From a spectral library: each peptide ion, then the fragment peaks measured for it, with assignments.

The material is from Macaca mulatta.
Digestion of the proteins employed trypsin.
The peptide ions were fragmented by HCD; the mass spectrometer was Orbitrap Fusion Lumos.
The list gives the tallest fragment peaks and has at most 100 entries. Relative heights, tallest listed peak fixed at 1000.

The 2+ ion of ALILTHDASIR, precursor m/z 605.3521
```text
> 110.071[141] "immonium H"
> 120.081[98]
> 129.102[177]
> 130.065[31]
> 133.043[33]
> 136.076[119]
> 143.118[86]
> 157.134[359] "a2"
> 171.114[43]
> 175.119[161] "y1"
> 178.196[70]
> 178.214[677]
> 178.241[49]
> 185.129[403] "b2"
> 199.181[129] "internal LI-CO"
> 219.113[52]
> 223.155[45]
> 227.176[71] "internal LI"
> 233.165[43]
> 249.962[42]
> 251.151[91]
> 253.094[49] "internal HD"
> 253.193[105]
> 298.213[525] "b3"
> 349.684[202] "y6 2+"
> 400.208[230] "y7 2+"
> 437.223[47]
> 446.274[285] "y4"
> 456.750[280] "y8 2+"
> 474.193[44]
> 490.678[51]
> 504.284[97] "y9-H2O 2+"
> 513.292[435] "y9 2+"
> 561.300[320] "y5"
> 569.830[67] "y10 2+"
> 570.344[54]
> 575.335[48]
> 596.350[93] "precursor-H2O 2+"
> 698.360[561] "y6"
> 755.379[52]
> 760.434[62]
> 781.409[51]
> 799.407[1000] "y7"
> 800.657[49]
> 912.490[897] "y8"
> 961.509[169]
> 1025.578[298] "y9"
> 1038.447[87]
```
Assignment confidence: 99%

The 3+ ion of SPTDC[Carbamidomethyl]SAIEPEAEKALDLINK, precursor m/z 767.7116
```text
> 157.097[622] "a2"
> 178.208[387]
> 185.092[462] "b2"
> 187.086[193]
> 199.108[183] "internal PT"
> 199.181[164]
> 209.092[104] "internal EP-H2O"
> 216.113[390]
> 226.119[302]
> 227.103[225] "internal EP"
> 240.136[111]
> 244.108[806]
> 244.131[113] "y2-NH3"
> 261.156[1000] "y2"
> 286.142[152] "b3"
> 298.141[109] "internal PEA"
> 300.156[119] "internal ALD"
> 314.134[189] "internal PTD"
> 319.107[213] "internal C[Carbamidomethyl]SA"
> 374.240[159] "y3"
> 377.113[102] "internal TDC[Carbamidomethyl]"
> 383.157[164] "b4-H2O"
> 390.234[112]
> 401.168[329] "b4"
> 413.242[106] "internal ALDL"
> 416.124[145]
> 427.186[146] "internal EPEA"
> 434.134[105] "internal DC[Carbamidomethyl]SA"
> 465.283[156]
> 474.167[102] "internal PTDC[Carbamidomethyl]"
> 487.324[283] "y4"
> 517.170[98]
> 535.180[112]
> 541.332[103]
> 555.279[99] "internal PEAEK"
> 557.826[161] "y10 2+"
> 561.201[200] "b5"
> 602.354[171] "y5"
> 626.315[99] "internal PEAEKA"
> 632.235[120] "internal PTDC[Carbamidomethyl]SA"
> 648.238[107] "b6"
> 670.875[785] "y12 2+"
> 677.382[101]
> 701.261[264] "b7-H2O"
> 715.435[191] "y6"
> 719.270[327] "b7"
> 726.393[193] "y13-H2O 2+"
> 735.397[179] "y13 2+"
> 738.706[303] "y20 3+"
> 739.385[280]
> 745.319[116]
> 762.048[136] "precursor-NH3 3+"
> 786.473[538] "y7"
> 791.947[149] "y14 2+"
> 804.348[109]
> 814.343[137] "b8-H2O"
> 823.445[131]
> 827.460[139] "y15 2+"
> 832.354[312] "b8"
> 854.430[266]
> 862.467[146] "y16-NH3 2+"
> 870.972[371] "y16 2+"
> 871.994[98]
> 907.909[129] "b17 2+"
> 913.499[204]
> 914.552[292]
> 915.575[129]
> 929.451[135]
> 943.389[161] "b9-H2O"
> 950.988[231] "y17 2+"
> 961.398[405] "b9"
> 967.507[358]
> 977.497[455]
> 979.980[714]
> 995.502[126]
> 1008.504[228] "y18 2+"
> 1026.553[137]
> 1029.512[697]
> 1043.602[214] "y9"
> 1044.632[123]
> 1059.025[289] "y19 2+"
> 1078.531[97]
> 1080.595[299]
> 1096.530[108]
> 1114.647[230] "y10"
> 1141.559[153]
> 1142.548[108]
> 1192.574[123]
> 1193.570[153]
> 1194.599[114]
> 1209.636[123]
> 1211.574[147]
> 1243.699[122] "y11"
> 1322.733[103] "y12-H2O"
> 1323.716[172] "y12-NH3"
> 1324.672[141]
> 1340.743[993] "y12"
> 1469.782[370] "y13"
> 1470.767[166]
> 1582.863[106] "y14"
```
Assignment confidence: 99%